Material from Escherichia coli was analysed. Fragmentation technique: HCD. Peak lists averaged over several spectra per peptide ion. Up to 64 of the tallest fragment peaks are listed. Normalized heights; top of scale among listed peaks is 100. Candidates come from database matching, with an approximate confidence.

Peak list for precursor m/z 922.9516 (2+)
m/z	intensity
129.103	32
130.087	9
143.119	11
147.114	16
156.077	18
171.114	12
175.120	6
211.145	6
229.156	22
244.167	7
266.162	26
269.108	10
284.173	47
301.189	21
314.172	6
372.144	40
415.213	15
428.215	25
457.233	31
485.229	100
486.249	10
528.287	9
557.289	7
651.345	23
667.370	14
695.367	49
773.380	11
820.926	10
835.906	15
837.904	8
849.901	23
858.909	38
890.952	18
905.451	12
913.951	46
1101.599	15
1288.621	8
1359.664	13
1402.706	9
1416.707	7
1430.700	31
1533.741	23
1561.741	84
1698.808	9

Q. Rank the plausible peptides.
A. GLEEDAEGLRAFAAMHK
Confidence: 99%
Could also be: none

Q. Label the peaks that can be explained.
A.
1561.741 b15+
284.173 y2+
913.951 precursor-H2O++
129.103 y1-H2O+
1430.700 b14+
266.162 y2-H2O+
849.901 b16++
651.345 y12++
1533.741 a15+
147.114 y1+
415.213 y3+
1101.599 y10+
1359.664 b13+
171.114 b2+
143.119 a2+
773.380 y14++
486.249 y4+
269.108 internal-MH
130.087 y1-NH3+
1402.706 a14+
1698.808 b16+
1288.621 b12+
837.904 y15++
557.289 y5+
1416.707 y13+